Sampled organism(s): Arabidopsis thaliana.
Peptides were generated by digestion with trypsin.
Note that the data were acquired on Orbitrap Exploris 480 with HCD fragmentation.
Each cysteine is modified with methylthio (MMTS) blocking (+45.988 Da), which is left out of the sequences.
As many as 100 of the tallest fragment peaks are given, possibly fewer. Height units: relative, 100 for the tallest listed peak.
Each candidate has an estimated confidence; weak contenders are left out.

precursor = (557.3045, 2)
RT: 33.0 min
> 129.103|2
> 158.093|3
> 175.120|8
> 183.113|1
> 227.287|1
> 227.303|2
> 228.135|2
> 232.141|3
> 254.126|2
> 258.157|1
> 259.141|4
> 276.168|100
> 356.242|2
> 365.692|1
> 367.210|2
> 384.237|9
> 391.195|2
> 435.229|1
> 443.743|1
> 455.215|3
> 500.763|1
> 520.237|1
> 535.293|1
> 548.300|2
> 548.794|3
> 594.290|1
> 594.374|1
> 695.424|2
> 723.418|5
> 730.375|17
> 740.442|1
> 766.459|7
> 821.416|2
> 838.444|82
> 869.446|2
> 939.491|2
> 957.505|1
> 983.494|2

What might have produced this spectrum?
{"LNRPLEDTR": 0.99}

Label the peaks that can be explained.
y1-17 (158.09) | y1 (175.12) | b2 (228.14) | b4-18^2+ (232.14) | y2-18 (258.16) | y2-17 (259.14) | y2 (276.17) | a3 (356.24) | y6^2+ (365.69) | b3-17 (367.21) | b3 (384.24) | y3 (391.20) | y7-17^2+ (435.23) | y7^2+ (443.74) | internal PLED (455.22) | y8^2+ (500.76) | y4 (520.24) | precursor-18^2+ (548.30) | precursor-17^2+ (548.79) | b5 (594.37) | a6 (695.42) | b6 (723.42) | y6 (730.38) | b7-17 (821.42) | b7 (838.44) | y7-17 (869.45) | b8 (939.49) | y8-17 (983.49)

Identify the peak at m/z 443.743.
mz=443.743; ion=y7^2+; description=the last 7 residues (RPLEDTR), charge 2+